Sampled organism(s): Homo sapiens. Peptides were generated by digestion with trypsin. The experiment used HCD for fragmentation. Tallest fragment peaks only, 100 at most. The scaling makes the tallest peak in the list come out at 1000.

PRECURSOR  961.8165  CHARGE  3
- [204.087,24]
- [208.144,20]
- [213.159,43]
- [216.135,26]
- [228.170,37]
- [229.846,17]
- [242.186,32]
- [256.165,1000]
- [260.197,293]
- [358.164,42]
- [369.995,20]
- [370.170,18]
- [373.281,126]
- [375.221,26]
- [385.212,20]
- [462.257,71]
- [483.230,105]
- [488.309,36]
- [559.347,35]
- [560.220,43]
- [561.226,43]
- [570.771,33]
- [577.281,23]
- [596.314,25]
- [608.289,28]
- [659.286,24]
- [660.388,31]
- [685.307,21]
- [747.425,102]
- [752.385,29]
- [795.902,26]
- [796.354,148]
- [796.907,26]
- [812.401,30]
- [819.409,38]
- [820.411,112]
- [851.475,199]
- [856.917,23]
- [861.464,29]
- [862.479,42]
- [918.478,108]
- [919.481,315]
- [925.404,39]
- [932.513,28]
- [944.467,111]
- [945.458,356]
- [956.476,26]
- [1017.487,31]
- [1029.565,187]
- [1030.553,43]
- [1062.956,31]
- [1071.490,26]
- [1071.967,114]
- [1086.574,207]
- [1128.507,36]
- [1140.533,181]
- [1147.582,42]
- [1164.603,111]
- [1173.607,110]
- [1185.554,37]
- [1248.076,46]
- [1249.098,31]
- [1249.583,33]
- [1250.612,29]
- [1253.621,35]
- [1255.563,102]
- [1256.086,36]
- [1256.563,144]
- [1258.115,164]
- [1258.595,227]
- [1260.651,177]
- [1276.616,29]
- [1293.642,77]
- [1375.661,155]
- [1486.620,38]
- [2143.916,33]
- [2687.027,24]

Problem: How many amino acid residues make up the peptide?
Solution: 27 residues long.

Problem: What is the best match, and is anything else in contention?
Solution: [Carbamyl]-LVIPNRDPTDESKDSSGPANSTADLLK
ID confidence: 99%

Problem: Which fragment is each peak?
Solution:
| m/z | ion |
|---|---|
| 256.165 | b2 |
| 260.197 | y2 |
| 1086.574 | y11 |
| 851.475 | b7 |
| 1029.565 | y10 |
| 1260.651 | y13 |
| 1258.115 | y24++ |
| 1375.661 | y14 |
| 373.281 | y3 |
| 1164.603 | b10 |
| 1173.607 | y12 |
| 483.230 | internal PNRD |
| 747.425 | y7 |
| 1293.642 | b11 |
| 213.159 | internal VI |
| 1147.582 | b10-NH3 |
| 228.170 | a2 |
| 1256.086 | b24++ |
| 488.309 | y4 |
| 559.347 | y5 |
| 1249.583 | y24-NH3++ |
| 242.186 | y2-H2O |
| 660.388 | y6 |
| 1249.098 | y24-H2O++ |
| 812.401 | b14++ |
| 1276.616 | b11-NH3 |
| 861.464 | y8 |
| 752.385 | y15++ |
| 932.513 | y9 |
| 216.135 | internal SK |
| 795.902 | y16++ |
| 370.170 | internal PANS |

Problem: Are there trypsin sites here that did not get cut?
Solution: n = 2; after R6 and K13.

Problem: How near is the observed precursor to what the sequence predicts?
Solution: Using the theoretical m/z of 961.8159, one obtains an error of +0.7 ppm.

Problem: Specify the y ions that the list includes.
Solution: y2, y3, y4, y5, y6, y7, y8, y9, y10, y11, y12, y13, y14, y15, y16 and y24.

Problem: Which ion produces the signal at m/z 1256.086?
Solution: m/z 1256.086 = b24++; the first 24 residues (LVIPNRDPTDESKDSSGPANSTAD), charge 2+.